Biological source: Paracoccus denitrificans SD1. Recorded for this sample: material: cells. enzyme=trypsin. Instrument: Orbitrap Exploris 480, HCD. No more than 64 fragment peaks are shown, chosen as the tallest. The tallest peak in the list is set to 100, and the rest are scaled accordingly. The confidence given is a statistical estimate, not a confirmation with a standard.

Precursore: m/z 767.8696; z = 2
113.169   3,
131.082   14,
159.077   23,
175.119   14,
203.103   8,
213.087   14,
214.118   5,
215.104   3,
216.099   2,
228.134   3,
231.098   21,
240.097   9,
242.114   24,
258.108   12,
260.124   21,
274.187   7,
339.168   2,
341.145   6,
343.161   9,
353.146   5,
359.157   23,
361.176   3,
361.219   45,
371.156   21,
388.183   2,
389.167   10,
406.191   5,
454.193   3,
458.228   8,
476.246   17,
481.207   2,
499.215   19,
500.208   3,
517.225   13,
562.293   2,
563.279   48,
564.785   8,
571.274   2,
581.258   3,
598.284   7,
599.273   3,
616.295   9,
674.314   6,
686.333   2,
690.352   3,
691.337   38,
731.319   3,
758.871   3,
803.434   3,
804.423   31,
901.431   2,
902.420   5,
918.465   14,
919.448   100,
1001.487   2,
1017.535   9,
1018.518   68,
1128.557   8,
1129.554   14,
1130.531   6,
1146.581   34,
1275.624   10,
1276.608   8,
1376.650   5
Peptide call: SATEQVDLQSN[+0.9840]SVR (confidence 99%)
Elemental formula: C61H103N19O27; Monoisotopic mass: 1533.7271 Da; Precursor error: -1.6 ppm; Intensity explained: 89%; Bond coverage: 12 of 13; Source protein: Type I secretion outer membrane protein, TolC family (Pden_2727, A1B5L7); Neutral mass: 1533.725 Da; Stretches of unproven order: S1-A2
Peaks accounted for: 131.082: a2, 159.077: b2, 175.119: y1, 203.103: internal TE-CO, 213.087: internal TE-H2O, 215.104: internal VD, 216.099: internal QS, 228.134: internal QV, 231.098: internal TE, 240.097: internal EQ-H2O, 242.114: b3-H2O, 258.108: internal EQ, 260.124: b3, 274.187: y2, 341.145: internal TEQ-H2O, 343.161: internal QVD, 359.157: internal TEQ, 361.219: y3, 371.156: b4-H2O, 389.167: b4, 458.228: internal TEQV, 476.246: y4, 499.215: b5-H2O, 517.225: b5, 563.279: y5, 564.785: y10-H2O++, 598.284: b6-H2O, 599.273: b6-NH3, 616.295: b6, 674.314: y6-NH3, 691.337: y6, 731.319: b7, 758.871: precursor-H2O++, 804.423: y7, 901.431: y8-H2O, 902.420: y8-NH3, 919.448: y8, 1001.487: y9-NH3, 1018.518: y9, 1128.557: y10-H2O, 1129.554: y10-NH3, 1146.581: y10, 1275.624: y11